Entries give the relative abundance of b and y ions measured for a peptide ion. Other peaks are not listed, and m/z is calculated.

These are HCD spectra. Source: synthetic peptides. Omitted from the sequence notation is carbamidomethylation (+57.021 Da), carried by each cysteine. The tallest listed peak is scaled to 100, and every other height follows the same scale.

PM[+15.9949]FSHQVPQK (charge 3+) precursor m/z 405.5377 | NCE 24
147.113: 27.0% y1, 186.616: 4.0% y3++, 245.095: 13.0% b2, 275.171: 5.0% y2, 300.179: 5.0% y5++
308.631: 26.0% b5++, 368.709: 8.0% y6++, 372.224: 84.0% y3, 372.660: 100.0% b6++, 392.164: 3.0% b3
412.225: 6.0% y7++, 422.195: 53.0% b7++, 470.721: 10.0% b8++, 471.293: 26.0% y4, 479.196: 3.0% b4
485.759: 29.0% y8++, 534.750: 11.0% b9++, 559.277: 39.0% y9++, 599.351: 15.0% y5, 616.255: 23.0% b5
736.410: 2.0% y6, 744.313: 8.0% b6, 823.442: 3.0% y7, 843.382: 33.0% b7

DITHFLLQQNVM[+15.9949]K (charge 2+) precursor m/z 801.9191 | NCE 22
147.113: 29.2% y1, 229.118: 12.5% b2, 294.148: 66.7% y2, 330.166: 12.5% b3, 393.217: 12.5% y3
467.225: 54.2% b4, 507.260: 41.7% y4, 605.814: 12.5% b10++, 614.293: 91.7% b5, 635.318: 37.5% y5
637.340: 100.0% y10++, 655.349: 12.5% b11++, 687.864: 83.3% y11++, 727.377: 75.0% b6, 728.866: 8.3% b12++
744.406: 29.2% y12++, 763.377: 58.3% y6, 840.461: 54.2% b7, 876.461: 66.7% y7, 968.520: 29.2% b8
989.545: 66.7% y8, 1136.613: 54.2% y9, 1210.621: 20.8% b10, 1273.672: 12.5% y10, 1309.690: 37.5% b11
1456.725: 12.5% b12

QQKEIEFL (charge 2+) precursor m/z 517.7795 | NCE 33
132.102: 100.0% y1, 257.124: 13.0% b2, 279.170: 95.0% y2, 378.698: 10.0% b6++, 385.219: 6.0% b3
452.232: 5.0% b7++, 514.262: 11.0% b4, 627.346: 6.0% b5, 756.389: 29.0% b6, 778.435: 11.0% y6
903.457: 97.0% b7